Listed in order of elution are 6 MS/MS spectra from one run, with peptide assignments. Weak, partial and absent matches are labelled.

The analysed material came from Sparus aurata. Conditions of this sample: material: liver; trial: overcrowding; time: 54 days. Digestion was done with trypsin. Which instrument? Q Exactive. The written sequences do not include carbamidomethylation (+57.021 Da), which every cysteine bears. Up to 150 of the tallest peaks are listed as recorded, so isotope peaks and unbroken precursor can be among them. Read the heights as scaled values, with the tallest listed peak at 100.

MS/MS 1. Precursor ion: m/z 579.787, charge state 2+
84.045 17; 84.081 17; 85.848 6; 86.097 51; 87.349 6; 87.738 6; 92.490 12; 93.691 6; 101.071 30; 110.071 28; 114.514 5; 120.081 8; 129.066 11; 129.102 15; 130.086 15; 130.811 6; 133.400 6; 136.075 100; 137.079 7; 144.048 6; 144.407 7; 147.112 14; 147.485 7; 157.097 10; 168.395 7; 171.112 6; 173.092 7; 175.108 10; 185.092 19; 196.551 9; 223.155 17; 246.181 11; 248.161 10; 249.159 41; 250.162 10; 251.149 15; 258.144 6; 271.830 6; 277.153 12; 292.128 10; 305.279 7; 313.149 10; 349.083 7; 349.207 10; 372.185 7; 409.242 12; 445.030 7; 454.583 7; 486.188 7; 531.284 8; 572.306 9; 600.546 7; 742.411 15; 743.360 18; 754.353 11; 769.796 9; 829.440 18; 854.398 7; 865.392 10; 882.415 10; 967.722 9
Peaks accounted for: 147.112 = y1 +K; 248.161 = y2 +T; 349.207 = y3 +T; 754.353 = y6 +FEE; 882.415 = y7 +Q; 277.153 = b2 +LY; 129.102 = y1-H2O; 130.086 = y1-NH3; 865.392 = y7-NH3; 249.159 = a2; 84.045 = imm E-H2O; 84.081 = imm K-NH3; 86.097 = imm L/I; 101.071 = imm Q; 120.081 = imm F; 136.075 = imm Y; 137.079 = imm Y M+1; 250.162 = a2 M+1
ID: LYQFEETTK (very strong, 99%)

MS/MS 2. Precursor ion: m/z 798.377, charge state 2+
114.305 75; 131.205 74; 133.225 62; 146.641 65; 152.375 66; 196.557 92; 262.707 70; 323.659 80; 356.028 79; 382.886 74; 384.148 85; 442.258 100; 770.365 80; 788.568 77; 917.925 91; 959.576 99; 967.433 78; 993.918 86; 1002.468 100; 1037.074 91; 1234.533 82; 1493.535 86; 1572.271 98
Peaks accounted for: 1002.468 = y8; 384.148 = b4
ID: (-17.03)-QSQGPLSEHTNWTK (weak, 60%)

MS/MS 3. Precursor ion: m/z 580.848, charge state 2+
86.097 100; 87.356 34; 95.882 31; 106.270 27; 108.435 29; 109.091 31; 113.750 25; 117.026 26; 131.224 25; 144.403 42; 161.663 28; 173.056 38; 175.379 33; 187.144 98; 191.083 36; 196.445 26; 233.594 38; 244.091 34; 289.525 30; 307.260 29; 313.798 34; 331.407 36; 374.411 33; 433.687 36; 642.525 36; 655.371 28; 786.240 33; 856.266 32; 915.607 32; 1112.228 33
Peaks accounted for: 173.056 = b2 +GD; 86.097 = imm L/I
ID: GDISLKLSTVK (weak, 60%)

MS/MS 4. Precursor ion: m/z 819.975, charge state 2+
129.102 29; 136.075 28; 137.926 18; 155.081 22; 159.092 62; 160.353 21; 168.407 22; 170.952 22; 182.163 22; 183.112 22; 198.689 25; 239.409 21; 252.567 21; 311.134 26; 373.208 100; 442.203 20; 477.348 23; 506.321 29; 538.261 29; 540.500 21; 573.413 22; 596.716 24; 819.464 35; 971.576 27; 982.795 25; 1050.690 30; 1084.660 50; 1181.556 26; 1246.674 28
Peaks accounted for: 373.208 = y3 +PEK; 971.576 = y9; 1084.660 = y10 +L; 442.203 = b4; 129.102 = y1-H2O; 311.134 = b3-NH3; 538.261 = b5-NH3
ID: QAQNILTLSVVVPEK (strong, 90%)

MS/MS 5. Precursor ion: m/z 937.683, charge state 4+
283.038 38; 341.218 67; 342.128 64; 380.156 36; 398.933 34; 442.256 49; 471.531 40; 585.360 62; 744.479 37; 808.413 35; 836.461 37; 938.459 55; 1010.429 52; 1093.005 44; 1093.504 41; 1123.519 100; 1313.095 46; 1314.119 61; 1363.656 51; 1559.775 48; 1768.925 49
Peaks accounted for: 585.360 = y5; 1093.005 = y19++; 1313.095 = y23++; 380.156 = b3 +(+42.01)-AEH; 1010.429 = b9; 1123.519 = b10 +L; 342.128 = int(PED); 1093.504 = y19++ M+1
ID: (+42.01)-AEHQGKGEMLPEDVGTDDCLTSYTHVYSPDLLK (weak, 60%)

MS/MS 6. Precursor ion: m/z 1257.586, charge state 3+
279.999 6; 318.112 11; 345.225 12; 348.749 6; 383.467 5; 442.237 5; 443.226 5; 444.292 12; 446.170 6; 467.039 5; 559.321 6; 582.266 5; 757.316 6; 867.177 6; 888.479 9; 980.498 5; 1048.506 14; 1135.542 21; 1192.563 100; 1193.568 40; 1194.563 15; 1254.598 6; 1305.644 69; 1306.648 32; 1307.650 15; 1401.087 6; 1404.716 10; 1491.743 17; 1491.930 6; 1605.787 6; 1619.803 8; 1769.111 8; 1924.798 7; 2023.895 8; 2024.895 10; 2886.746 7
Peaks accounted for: 345.225 = y3 +AVR; 444.292 = y4 +V; 559.321 = y5 +D; 888.479 = y8 +SLE; 1048.506 = y9 +C; 1135.542 = y10 +S; 1192.563 = y11 +G; 1305.644 = y12 +I; 1404.716 = y13 +V; 1491.743 = y14 +S; 1619.803 = y15 +Q; 318.112 = b3 +DMA; 446.170 = b4 +Q; 2023.895 = b18; 757.316 = b7-H2O; 443.226 = int(VQQS); 1193.568 = y11 M+1; 1194.563 = y11 M+2; 1306.648 = y12 M+1; 1307.650 = y12 M+2; 2024.895 = b18 M+1
ID: DMAQLSEVHPGNYGFYDVQQSVIGSCSLEDVAVR (strong, 90%)